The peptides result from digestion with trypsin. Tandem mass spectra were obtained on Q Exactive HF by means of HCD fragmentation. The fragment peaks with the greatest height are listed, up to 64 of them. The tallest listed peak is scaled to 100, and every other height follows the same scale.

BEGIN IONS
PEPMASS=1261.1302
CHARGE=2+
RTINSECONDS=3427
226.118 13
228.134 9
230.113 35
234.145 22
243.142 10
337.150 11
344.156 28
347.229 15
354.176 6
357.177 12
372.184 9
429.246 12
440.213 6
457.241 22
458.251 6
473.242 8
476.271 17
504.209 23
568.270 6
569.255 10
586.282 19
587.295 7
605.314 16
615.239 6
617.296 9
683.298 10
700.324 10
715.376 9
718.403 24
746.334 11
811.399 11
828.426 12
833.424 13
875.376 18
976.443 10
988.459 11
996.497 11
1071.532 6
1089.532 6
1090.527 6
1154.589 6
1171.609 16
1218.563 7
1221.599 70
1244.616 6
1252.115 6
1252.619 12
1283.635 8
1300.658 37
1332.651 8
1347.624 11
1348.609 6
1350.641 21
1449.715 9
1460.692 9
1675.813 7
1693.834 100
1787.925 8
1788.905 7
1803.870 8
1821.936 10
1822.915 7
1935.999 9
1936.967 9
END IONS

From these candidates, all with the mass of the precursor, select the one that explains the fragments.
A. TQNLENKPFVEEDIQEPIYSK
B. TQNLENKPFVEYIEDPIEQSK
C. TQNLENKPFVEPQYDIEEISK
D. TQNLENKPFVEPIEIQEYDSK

Answer: C

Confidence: 99%
Peak assignments: 226.118 (internal-PQ), 228.134 (internal-NL), 230.113 (b2), 234.145 (y2), 344.156 (b3), 347.229 (y3), 357.177 (internal-NLE), 429.246 (a4), 440.213 (b4-NH3), 457.241 (b4), 473.242 (internal-PFVE), 476.271 (y4), 504.209 (internal-PQYD), 568.270 (b5-H2O), 569.255 (b5-NH3), 586.282 (b5), 605.314 (y5), 617.296 (internal-PQYDI), 683.298 (b6-NH3), 700.324 (b6), 718.403 (y6), 746.334 (internal-PQYDIE), 811.399 (b7-NH3), 828.426 (b7), 833.424 (y7), 996.497 (y8), 1154.589 (b10-NH3), 1171.609 (b10), 1221.599 (y10), 1252.115 (p-H2O++), 1252.619 (p-NH3++), 1283.635 (b11-NH3), 1300.658 (b11), 1350.641 (y11), 1449.715 (y12), 1675.813 (y14-H2O), 1693.834 (y14), 1803.870 (b15), 1821.936 (y15)